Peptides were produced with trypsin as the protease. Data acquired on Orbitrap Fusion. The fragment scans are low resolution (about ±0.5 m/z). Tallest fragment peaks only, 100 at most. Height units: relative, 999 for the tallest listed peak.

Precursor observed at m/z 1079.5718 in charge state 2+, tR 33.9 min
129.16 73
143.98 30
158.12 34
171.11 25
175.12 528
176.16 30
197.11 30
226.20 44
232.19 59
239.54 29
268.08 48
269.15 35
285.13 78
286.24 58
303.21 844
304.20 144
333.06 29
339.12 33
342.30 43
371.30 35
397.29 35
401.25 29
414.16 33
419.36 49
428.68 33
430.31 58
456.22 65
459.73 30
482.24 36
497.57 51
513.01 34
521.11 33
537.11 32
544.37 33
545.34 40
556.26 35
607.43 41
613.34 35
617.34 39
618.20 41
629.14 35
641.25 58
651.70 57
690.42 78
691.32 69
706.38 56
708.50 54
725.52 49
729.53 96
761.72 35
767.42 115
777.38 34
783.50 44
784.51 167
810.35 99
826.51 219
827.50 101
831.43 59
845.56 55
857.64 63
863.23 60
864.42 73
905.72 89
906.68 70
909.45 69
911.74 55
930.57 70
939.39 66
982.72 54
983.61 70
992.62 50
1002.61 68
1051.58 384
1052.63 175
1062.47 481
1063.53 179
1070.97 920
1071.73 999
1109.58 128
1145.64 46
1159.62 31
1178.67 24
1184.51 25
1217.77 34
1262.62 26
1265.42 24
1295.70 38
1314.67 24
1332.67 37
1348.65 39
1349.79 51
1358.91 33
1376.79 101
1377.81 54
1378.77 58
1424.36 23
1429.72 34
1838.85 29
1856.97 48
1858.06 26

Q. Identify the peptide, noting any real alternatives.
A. QRGITINISHVEYQTDKR
Confidence: confident

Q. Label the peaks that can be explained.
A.
y1-NH3	158.12
y1	175.12
b2-NH3	268.08
b2	285.13
y2	303.21
b3	342.30
y3-NH3	401.25
b5	556.26
b7	783.50
y6	810.35
y7	939.39
b9	983.61
prec-H2O++	1070.97
y10	1262.62
b12	1348.65
b16-NH3	1838.85
y16-NH3	1856.97
y16-NH3 M+1	1858.06

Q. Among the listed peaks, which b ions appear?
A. b2, b3, b5, b7, b9 and b12.